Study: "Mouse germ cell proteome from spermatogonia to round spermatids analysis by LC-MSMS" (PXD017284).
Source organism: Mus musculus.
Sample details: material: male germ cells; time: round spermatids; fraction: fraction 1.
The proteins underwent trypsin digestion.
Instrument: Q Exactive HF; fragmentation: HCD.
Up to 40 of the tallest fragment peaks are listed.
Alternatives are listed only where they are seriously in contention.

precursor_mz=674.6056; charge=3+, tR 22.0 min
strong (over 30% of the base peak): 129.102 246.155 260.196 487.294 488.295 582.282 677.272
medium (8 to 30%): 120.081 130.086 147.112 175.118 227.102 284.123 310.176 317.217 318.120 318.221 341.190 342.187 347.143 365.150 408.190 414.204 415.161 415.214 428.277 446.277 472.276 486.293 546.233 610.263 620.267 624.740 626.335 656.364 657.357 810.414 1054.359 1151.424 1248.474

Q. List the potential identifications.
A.
* KGC(cam)AEMPPPC(cam)C(cam)NPDTC(cam)K, near certain

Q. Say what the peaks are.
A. 129.102 -> y1-H2O, 130.086 -> y1-NH3, 147.112 -> y1, 408.190 -> y3, 546.233 -> b5, 620.267 -> y5, 624.740 -> y10^2, 677.272 -> b6, 1151.424 -> y9, 1248.474 -> y10

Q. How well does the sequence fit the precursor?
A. theoretical_mz=674.6051; error=+0.8 ppm.

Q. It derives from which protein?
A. Disintegrin and metalloproteinase domain-containing protein 2 (Adam2, Q60718), residues 408 to 424.

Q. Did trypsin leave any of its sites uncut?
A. Count: 1. Location: after K1.

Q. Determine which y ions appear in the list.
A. y1, y3, y5, y9 and y10.